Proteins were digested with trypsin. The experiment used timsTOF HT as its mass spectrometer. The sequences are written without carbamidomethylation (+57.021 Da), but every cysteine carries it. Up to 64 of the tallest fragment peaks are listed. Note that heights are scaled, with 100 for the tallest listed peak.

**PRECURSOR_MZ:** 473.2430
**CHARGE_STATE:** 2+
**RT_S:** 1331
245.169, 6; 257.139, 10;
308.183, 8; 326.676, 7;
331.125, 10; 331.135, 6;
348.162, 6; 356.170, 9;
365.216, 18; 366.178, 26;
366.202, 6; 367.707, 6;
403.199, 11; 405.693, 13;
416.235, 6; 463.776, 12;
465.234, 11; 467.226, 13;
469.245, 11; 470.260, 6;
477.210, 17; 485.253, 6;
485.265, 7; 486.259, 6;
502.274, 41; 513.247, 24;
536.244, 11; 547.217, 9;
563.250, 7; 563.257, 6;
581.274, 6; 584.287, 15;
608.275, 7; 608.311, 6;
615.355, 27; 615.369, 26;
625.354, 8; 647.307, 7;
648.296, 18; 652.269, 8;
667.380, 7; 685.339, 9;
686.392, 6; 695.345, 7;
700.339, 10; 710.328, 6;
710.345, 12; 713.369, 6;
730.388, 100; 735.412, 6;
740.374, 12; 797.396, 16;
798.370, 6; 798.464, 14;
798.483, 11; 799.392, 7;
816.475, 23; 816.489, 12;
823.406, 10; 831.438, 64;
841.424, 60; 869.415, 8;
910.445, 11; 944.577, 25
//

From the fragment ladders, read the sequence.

The neutral mass is 944.471 Da for the 2+ precursor at m/z 473.2430.

y-ion series, C-terminus onward, starting at 19.018 (water plus a proton):
y 365.216: +346.198 = an unassigned stretch
y 502.274: +137.058 = H
y 615.355: +113.081 = L/I
y 730.388: +115.033 = D
y 831.438: +101.050 = T
MH+ exceeds the last y ion by 114.04, corresponding to N

Series: b; read from: N-terminus; start: a proton (1.007):
b 331.125: +330.118 = an unassigned stretch
b 581.274: +250.149 = a gap consistent with H + L/I
The gap from the last b ion to the whole peptide (MH+, less water) is 346.19, which corresponds to an unassigned stretch

Putting the steps together: NTDLH[346.198]. This is not a full sequence. L is written for L/I.

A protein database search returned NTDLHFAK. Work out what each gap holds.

346.198: FAK, 346.200 by calculation
Whole peptide: calculated 944.472 Da, measured 944.471.

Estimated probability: 98%
Assignments:
y3: 365.216
y4: 502.274
y5: 615.355
y5++: 308.183
y6: 730.388
y7: 831.438
b3: 331.125
b5: 581.274
y4-NH3: 485.253
y6-NH3: 713.369
b5-H2O: 563.257
b6-H2O: 710.328
int HFA: 356.170
int DLH: 366.178
int TDLH: 467.226
int DLHF: 513.247